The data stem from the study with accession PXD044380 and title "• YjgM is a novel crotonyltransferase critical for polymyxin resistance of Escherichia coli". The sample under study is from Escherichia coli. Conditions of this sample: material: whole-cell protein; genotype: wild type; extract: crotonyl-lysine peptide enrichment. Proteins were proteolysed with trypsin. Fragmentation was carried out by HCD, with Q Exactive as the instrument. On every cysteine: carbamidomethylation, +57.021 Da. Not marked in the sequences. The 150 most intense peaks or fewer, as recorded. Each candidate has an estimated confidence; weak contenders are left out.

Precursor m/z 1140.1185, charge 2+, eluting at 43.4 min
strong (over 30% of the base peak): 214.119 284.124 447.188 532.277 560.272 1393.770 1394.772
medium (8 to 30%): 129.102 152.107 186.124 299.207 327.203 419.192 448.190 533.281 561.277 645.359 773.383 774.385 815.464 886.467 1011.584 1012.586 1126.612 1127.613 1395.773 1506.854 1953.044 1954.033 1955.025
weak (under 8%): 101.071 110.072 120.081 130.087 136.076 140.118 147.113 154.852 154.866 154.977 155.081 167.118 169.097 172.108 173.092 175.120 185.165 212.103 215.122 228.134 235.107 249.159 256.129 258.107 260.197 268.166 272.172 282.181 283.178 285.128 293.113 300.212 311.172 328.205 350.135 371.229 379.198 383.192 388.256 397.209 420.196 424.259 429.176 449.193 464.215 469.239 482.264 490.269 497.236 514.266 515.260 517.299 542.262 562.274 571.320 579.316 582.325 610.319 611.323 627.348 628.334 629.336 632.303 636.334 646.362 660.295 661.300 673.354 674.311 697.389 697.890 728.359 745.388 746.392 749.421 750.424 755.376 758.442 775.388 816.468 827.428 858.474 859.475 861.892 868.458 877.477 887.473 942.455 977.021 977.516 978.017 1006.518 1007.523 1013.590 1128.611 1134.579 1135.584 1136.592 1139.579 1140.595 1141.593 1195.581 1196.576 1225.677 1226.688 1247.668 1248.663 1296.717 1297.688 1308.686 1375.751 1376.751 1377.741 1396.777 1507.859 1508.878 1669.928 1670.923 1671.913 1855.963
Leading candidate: GGVIPGEYIPAVDK[+68.0262]GIQEQLK
Reliability: 99%
Next best: -
Mass error: +0.7 ppm
Protein: Elongation factor G (fusA, P0A6N0)
Protein positions: 542-562
Species: Escherichia coli
Observed mass: 2278.222 Da
Order not fixed by the main ion series: G1-V3, G6-E7
Peak annotations:
101.07 Q immonium
129.10 y1-H2O+
130.09 y1-NH3+
136.08 Y immonium
147.11 y1+
155.08 internal PG
169.10 internal PA
186.12 a3+
214.12 b3+
215.12 b3+ M+1
258.11 internal QE
260.20 y2+
268.17 internal IPG
282.18 internal IPA
284.12 internal PGE
285.13 internal PGE M+1
293.11 internal EY
299.21 a4+
300.21 a4+ M+1
327.20 b4+
328.21 b4+ M+1
350.14 internal GEY
371.23 y3-NH3+
383.19 internal PAVD
388.26 y3+
397.21 internal IPGE
424.26 b5+
447.19 internal PGEY
448.19 internal PGEY M+1
449.19 internal PGEY M+2
482.26 internal AVDK[+68.0262]
517.30 y4+
560.27 internal PGEYI
561.28 internal PGEYI M+1
579.32 internal PAVDK[+68.0262]
582.33 a7+
610.32 b7+
611.32 b7+ M+1
627.35 y5-H2O+
628.33 y5-NH3+
629.34 y5-NH3+ M+1
636.33 internal PAVDK[+68.0262]G
645.36 y5+
646.36 y5+ M+1
697.39 y12++
697.89 y12++ M+1
745.39 a8+
746.39 a8+ M+1
755.38 b8-H2O+
758.44 y6+
773.38 b8+
774.39 b8+ M+1
775.39 b8+ M+2
815.46 y7+
816.47 y7+ M+1
858.47 a9+
859.48 a9+ M+1
868.46 b9-H2O+
886.47 b9+
887.47 b9+ M+1
977.02 y17++
977.52 y17++ M+1
978.02 y17++ M+2
1011.58 y8+
1012.59 y8+ M+1
1013.59 y8+ M+2
1126.61 y9+
1127.61 y9+ M+1
1128.61 y9+ M+2
1225.68 y10+
1226.69 y10+ M+1
1296.72 y11+
1375.75 y12-H2O+
1376.75 y12-NH3+
1393.77 y12+
1394.77 y12+ M+1
1395.77 y12+ M+2
1396.78 y12+ M+3
1506.85 y13+
1507.86 y13+ M+1
1669.93 y14+
1670.92 y14+ M+1
1671.91 y14+ M+2
1953.04 y17+
1954.03 y17+ M+1
1955.03 y17+ M+2